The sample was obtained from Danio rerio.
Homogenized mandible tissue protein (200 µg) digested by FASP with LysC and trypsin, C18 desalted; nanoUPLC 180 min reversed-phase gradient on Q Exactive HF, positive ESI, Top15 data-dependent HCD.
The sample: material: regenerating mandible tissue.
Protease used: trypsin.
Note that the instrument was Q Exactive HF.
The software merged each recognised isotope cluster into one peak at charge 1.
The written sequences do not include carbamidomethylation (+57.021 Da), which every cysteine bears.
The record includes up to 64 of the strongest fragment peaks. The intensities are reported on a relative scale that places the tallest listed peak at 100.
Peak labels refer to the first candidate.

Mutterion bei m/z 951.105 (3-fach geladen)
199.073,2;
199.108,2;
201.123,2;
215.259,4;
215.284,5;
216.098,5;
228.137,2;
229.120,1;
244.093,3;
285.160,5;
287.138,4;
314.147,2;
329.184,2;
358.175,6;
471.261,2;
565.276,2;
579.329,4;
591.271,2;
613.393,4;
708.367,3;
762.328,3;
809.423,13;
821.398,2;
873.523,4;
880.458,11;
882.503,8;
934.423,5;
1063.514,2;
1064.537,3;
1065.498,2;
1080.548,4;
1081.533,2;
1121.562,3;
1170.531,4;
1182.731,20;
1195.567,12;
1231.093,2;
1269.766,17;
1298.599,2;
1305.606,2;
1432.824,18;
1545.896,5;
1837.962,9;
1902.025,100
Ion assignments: 579.33 -> y(4); 708.37 -> y(5) +E; 809.42 -> y(6) +T; 880.46 -> y(7) +A; 1080.55 -> y(9) +EA; 1195.57 -> y(10) +D; 934.42 -> y(16)^2; 565.28 -> b(5); 821.40 -> b(7) +QQ; 1170.53 -> b(10) +YAD; 1298.60 -> b(11) +Q; 1063.51 -> y(9)-17
Call: VGFFNQQYADQLNMDEAATEYLQR
Conf.: strong, 90%
Elemental formula: C125H183N33O42S
Matched intensity: 20%
Backbone bonds with an ion: 11 of 23
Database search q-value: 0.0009
Source protein: ATP-binding cassette sub-family F member 1 (abcf1, Q6NV15)
Taxon: Danio rerio
Measured neutral mass: 2850.293 Da